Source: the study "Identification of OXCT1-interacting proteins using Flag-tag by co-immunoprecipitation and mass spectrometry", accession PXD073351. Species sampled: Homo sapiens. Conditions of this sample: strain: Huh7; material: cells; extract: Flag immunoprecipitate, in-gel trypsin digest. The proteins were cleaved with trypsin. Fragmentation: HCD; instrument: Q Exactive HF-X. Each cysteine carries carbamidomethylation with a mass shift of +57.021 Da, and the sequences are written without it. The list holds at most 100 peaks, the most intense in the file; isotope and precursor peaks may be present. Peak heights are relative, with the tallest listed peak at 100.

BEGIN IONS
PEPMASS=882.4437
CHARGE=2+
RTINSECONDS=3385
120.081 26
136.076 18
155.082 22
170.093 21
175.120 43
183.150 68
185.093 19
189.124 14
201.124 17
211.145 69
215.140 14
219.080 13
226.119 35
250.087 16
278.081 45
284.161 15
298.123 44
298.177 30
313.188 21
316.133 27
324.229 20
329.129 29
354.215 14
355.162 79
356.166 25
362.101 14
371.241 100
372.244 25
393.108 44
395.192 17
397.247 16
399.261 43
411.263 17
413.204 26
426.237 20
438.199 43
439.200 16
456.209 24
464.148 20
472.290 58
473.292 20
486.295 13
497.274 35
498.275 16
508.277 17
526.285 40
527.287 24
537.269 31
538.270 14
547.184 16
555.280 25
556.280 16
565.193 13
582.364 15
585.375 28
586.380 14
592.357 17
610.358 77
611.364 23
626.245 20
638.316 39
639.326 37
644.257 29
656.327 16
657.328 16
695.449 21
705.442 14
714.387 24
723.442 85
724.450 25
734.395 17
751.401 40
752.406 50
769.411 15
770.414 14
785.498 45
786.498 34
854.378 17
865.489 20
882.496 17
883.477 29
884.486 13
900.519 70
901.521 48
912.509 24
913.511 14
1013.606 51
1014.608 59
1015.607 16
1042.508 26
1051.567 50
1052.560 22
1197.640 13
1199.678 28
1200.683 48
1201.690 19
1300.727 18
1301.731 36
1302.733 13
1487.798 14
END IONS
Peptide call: NM(diox)DATWLDSLLTPVR, leaning, 80%
Neutral mass: 1762.873 Da
Interpreted peaks: y1 (175.120), a2 (250.087), b2 (278.081), internal TPV (298.177), y3-NH3 (354.215), y3 (371.241), y3+i (372.244), b3 (393.108), internal LTPV (411.263), b4 (464.148), y4 (472.290), y4+i (473.292), b5-H2O (547.184), b5 (565.193), y5 (585.375), y5+i (586.380), y7 (785.498), y7+i (786.498), y8 (900.519), y8+i (901.521), y9 (1013.606), y9+i (1014.608), y9+2i (1015.607), y10 (1199.678), y11 (1300.727)